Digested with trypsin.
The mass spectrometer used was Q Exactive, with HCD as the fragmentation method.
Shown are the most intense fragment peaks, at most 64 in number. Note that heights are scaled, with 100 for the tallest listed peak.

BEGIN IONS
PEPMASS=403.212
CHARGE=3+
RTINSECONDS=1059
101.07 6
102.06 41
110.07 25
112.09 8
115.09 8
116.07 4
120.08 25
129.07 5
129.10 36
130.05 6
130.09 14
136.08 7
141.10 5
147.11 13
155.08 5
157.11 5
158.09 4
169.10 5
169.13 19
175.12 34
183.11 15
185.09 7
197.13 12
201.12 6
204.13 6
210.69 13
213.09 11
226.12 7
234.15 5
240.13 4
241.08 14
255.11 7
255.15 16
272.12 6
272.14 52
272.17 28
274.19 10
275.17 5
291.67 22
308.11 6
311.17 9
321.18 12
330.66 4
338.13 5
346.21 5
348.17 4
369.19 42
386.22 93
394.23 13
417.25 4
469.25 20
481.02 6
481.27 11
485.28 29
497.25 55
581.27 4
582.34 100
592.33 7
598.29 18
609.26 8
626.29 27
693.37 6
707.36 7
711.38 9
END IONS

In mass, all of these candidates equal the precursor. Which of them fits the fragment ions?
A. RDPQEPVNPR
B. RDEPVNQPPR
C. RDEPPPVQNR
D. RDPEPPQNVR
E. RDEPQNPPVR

A, that is, RDPQEPVNPR.

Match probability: 0.99
Ions assigned: imm. Q 101.07; imm. E 102.06; imm. R-NH3 112.09; y1-H2O+ 157.11; y1-NH3+ 158.09; int(PV-CO) 169.13; y1+ 175.12; int(DP-CO) 185.09; int(PV) 197.13; int(DP) 213.09; int(PQ) 226.12; b2-NH3+ 255.11; y2-NH3+ 255.15; b2+ 272.14; y2+ 272.17; y5++ 291.67; int(PVN) 311.17; b3+ 369.19; y3+ 386.22; a4+ 469.25; y4+ 485.28; b4+ 497.25; y5+ 582.34; a5+ 598.29; b5-NH3+ 609.26; b5+ 626.29; y6-H2O+ 693.37; y6+ 711.38